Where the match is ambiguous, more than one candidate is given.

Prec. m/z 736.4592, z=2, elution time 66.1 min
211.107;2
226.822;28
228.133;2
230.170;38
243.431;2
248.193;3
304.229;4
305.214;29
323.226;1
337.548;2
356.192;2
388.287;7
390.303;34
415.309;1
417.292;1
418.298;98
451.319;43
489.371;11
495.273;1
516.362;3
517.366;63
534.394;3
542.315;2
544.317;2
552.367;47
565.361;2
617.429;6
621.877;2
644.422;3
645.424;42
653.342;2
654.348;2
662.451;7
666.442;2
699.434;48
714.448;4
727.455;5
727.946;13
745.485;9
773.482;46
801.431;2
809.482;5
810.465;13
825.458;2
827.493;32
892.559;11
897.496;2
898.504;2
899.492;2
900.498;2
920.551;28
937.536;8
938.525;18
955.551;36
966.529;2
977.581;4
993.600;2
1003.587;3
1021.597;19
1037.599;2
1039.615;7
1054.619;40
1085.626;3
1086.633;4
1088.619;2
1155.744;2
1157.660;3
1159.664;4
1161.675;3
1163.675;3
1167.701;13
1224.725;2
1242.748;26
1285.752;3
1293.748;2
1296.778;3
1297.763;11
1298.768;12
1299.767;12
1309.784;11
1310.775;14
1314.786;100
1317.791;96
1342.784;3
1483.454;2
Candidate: [+304.2071]-LVQQFTK[+304.2071] 99%
Chemical formula: C56[13C]14H116N12[15N]4O17 | Calculated monoisotopic mass: 1470.9055 Da | Precursor mass error: -1.2 ppm | Intensity explained: 60% | Bond coverage: 6 of 6 | Neutral mass: 1470.904 Da | Residues the ladder does not order: none
Peak identities: internal-VQ (228.133) | intact tag (305.214) | internal-VQQ (356.192) | a1 (390.303) | b1 (418.298) | y1 (451.319) | a2 (489.371) | b2 (517.366) | y2 (552.367) | a3 (617.429) | b3 (645.424) | y3 (699.434) | p-H2O(2+) (727.455) | p-NH3(2+) (727.946) | a4 (745.485) | b4 (773.482) | y4-H2O (809.482) | y4-NH3 (810.465) | y4 (827.493) | a5 (892.559) | b5 (920.551) | y5-H2O (937.536) | y5-NH3 (938.525) | y5 (955.551) | a6 (993.600) | b6-H2O (1003.587) | b6 (1021.597) | y6-NH3 (1037.599) | y6 (1054.619)

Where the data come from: Protein cleavage by trypsin. Instrument: Orbitrap Fusion Lumos.